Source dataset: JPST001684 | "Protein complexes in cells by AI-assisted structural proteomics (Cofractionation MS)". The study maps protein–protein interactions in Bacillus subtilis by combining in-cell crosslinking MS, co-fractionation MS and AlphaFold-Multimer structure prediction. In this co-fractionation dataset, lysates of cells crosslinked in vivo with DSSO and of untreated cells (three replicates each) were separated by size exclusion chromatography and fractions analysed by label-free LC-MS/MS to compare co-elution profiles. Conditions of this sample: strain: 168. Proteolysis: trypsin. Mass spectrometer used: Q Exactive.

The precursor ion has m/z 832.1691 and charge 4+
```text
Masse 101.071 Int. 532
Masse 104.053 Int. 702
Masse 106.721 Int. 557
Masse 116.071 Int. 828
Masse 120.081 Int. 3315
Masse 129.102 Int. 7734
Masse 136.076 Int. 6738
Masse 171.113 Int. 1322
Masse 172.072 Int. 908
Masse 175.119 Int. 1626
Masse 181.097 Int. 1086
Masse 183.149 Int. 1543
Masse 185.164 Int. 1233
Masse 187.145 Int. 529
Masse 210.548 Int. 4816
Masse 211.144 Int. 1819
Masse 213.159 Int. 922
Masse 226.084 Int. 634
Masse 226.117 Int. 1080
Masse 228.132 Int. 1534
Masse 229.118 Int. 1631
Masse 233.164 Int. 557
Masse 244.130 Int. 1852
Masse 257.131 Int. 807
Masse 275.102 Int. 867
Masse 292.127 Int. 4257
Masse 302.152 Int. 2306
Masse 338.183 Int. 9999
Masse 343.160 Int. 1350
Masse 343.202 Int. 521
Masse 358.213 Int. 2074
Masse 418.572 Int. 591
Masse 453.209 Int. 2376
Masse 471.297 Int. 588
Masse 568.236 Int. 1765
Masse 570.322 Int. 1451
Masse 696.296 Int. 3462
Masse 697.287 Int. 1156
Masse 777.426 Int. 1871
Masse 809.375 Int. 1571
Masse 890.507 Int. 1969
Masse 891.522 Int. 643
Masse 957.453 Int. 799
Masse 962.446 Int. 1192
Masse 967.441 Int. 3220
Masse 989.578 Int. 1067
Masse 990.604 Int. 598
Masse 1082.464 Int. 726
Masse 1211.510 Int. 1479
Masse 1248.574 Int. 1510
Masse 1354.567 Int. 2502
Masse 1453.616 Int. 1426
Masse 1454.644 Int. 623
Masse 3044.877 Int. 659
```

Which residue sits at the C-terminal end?
Residue: arginine (R).

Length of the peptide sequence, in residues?
Number of residues: 29.

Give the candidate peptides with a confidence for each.
YQKPLFIVENGLGAVDKVE[Methyl]EDGTIQDDYR, probable, 85%

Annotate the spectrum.
175.12 is y1 | 338.18 is y2 | 453.21 is y3 | 568.24 is y4 | 696.30 is y5 | 809.38 is y6 | 967.44 is y8 | 1082.46 is y9 | 1211.51 is y10 | 1354.57 is y11 | 1453.62 is y12 | 962.45 is y17^2+ | 292.13 is b2 | 777.43 is b6 | 890.51 is b7 | 989.58 is b8 | 275.10 is b2-NH3 | 171.11 is internal GL | 172.07 is internal NG | 183.15 is internal PL-CO | 185.16 is internal IV-CO | 211.14 is internal PL | 213.16 is internal IV | 228.13 is internal GLG | 229.12 is internal VE | 244.13 is internal DK | 343.16 is internal VEN | 358.21 is internal PLF | 471.30 is internal PLFI | 101.07 is imm Q | 120.08 is imm F | 136.08 is imm Y

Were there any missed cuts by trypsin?
1 (after K17).